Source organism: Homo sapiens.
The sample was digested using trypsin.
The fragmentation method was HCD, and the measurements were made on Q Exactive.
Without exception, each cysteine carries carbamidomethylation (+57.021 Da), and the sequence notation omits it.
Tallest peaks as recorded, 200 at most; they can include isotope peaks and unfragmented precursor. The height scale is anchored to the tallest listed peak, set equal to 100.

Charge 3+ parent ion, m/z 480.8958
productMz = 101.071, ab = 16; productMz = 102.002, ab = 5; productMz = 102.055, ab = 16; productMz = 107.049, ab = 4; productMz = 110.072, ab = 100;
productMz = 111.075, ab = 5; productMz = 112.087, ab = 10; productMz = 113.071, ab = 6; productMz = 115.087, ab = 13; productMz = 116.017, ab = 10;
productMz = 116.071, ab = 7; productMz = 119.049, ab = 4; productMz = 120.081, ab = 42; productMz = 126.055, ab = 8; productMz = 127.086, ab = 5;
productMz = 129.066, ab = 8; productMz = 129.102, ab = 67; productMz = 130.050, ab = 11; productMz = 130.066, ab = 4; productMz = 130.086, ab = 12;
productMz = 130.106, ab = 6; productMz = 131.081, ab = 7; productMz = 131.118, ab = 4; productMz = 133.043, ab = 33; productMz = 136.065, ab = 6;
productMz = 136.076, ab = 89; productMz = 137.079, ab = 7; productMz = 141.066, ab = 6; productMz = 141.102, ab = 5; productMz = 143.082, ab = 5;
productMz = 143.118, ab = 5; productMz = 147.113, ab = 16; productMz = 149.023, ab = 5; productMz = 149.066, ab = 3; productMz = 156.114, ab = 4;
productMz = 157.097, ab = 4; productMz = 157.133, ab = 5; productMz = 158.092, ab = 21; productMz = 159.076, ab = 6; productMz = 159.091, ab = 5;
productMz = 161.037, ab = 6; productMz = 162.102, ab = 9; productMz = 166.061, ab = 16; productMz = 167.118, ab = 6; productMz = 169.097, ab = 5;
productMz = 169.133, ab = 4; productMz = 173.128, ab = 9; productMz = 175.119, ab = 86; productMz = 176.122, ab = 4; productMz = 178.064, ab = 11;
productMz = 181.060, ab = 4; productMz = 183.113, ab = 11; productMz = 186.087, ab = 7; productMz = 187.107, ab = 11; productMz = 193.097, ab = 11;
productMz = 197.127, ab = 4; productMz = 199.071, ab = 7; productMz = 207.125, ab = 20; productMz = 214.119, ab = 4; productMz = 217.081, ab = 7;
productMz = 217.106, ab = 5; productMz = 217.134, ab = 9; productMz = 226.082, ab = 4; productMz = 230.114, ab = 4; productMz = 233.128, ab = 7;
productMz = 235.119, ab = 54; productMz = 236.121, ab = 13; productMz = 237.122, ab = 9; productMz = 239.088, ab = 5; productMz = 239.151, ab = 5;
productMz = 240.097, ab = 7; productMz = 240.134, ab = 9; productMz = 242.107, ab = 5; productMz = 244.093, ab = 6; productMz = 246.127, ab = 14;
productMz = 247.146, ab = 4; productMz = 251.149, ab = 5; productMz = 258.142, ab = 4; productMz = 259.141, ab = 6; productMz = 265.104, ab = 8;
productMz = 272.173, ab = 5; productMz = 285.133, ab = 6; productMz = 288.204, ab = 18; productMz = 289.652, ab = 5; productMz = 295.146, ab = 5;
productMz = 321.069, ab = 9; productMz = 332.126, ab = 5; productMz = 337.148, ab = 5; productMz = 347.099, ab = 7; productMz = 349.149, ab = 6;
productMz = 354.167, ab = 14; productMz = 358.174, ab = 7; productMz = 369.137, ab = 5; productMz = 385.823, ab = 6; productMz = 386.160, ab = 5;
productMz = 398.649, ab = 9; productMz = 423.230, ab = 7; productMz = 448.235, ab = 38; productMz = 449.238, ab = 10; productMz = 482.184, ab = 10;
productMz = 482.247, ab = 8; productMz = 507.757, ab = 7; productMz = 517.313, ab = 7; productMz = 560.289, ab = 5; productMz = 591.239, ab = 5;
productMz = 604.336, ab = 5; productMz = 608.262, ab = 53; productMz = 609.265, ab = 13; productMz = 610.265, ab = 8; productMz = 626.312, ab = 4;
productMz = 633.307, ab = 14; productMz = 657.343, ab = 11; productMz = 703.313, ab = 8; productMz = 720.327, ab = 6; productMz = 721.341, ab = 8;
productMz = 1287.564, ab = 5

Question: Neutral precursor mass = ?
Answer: The neutral mass is 1439.666 Da, from (m/z − 1.00728) × 3.

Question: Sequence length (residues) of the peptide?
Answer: 11 amino acid residues.

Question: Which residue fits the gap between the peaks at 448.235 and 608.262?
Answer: Subtraction gives 160.027, which matches the residue mass of cysteine (C) with carbamidomethylation (160.031).

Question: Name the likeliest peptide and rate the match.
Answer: KQGYENLCCLR
Chance of being right: 0.99

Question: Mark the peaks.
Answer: 175.119: y1, 288.204: y2, 448.235: y3, 608.262: y4, 721.341: y5, 720.327: b6, 158.092: y1-17, 591.239: y4-17, 239.151: b2-18, 240.134: b2-17, 120.081: b2-18^2, 703.313: b6-17, 349.149: int QGY, 101.071: imm(Q), 102.055: imm(E), 112.087: imm(R-17), 133.043: imm(C(cam)), 136.076: imm(Y), 137.079: imm(Y) isotope, 176.122: y1 isotope, 449.238: y3 isotope, 609.265: y4 isotope, 610.265: y4 2nd isotope